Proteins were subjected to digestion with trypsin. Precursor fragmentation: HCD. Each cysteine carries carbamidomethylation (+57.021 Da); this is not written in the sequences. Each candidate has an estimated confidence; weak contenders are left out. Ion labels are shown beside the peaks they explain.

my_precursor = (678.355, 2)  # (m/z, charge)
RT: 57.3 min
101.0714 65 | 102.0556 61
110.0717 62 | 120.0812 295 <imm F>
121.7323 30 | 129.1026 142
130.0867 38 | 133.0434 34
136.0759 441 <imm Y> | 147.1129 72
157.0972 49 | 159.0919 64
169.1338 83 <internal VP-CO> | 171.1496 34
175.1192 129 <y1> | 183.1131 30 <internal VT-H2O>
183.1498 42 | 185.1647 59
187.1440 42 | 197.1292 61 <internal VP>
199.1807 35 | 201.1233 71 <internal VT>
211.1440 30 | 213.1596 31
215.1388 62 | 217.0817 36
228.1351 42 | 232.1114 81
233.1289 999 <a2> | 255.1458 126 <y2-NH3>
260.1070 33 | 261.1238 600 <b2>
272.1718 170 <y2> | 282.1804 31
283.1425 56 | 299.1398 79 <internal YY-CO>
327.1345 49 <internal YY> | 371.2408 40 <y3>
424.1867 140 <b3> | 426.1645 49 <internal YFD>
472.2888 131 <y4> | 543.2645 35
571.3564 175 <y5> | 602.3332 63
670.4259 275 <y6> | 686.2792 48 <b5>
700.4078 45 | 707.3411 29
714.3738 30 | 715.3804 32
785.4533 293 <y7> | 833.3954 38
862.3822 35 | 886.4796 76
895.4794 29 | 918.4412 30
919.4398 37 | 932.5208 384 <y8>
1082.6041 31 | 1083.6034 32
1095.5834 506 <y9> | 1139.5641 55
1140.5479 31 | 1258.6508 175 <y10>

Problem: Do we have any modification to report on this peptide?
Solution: None to report.

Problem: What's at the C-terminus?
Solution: It is arginine (R).

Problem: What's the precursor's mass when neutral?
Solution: From (m/z − 1.00728) × 2 we get 1354.695 Da.

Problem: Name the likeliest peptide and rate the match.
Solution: PYYFDVVTVPR
How sure: confident
Lower-ranked matches: none in contention

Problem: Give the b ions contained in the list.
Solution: b2, b3 and b5.